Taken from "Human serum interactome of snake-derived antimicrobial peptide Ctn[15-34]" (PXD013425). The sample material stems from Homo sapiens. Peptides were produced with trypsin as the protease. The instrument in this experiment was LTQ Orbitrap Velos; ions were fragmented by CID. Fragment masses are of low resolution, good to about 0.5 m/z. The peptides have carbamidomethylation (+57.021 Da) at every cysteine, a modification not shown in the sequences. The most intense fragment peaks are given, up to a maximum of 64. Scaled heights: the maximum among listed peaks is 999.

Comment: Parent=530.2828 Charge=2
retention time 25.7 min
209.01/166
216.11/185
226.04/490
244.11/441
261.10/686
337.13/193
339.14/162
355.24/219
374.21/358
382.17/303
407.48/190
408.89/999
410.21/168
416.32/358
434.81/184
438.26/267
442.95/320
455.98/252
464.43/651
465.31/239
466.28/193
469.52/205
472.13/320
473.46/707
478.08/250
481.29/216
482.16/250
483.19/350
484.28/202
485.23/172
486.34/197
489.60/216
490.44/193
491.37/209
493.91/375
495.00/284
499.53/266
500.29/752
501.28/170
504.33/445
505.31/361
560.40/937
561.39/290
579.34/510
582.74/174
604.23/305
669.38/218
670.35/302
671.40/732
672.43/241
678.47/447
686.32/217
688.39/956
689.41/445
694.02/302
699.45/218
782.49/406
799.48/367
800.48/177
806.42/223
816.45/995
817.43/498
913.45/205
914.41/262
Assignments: y2 +NK (261.10) | y3 +I (374.21) | y4 +W (560.40) | y5 +Q (688.39) | y6 +K (816.45) | y6²⁺ (408.89) | y7²⁺ +E (473.46) | b2 +NE (244.11) | b4 +KQ (500.29) | b5 +W (686.32) | b6 +I (799.48) | b7 +N (913.45) | b3-NH3 (355.24) | b4-H2O (482.16) | b5-NH3 (669.38) | a2 (216.11) | b4 13C (501.28) | y4 13C (561.39) | y5 13C (689.41) | b6 13C (800.48) | y6 13C (817.43)
Peptide call: NEKQWINK (99%)
Formula: C47H74N14O14; Share of listed intensity explained: 45%; Bond coverage: 7 of 7; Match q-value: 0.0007; From protein: Haptoglobin (HP, P00738); Taxon: Homo sapiens; Neutral mass: 1058.551 Da; Peptide ends: one end was not made by the enzyme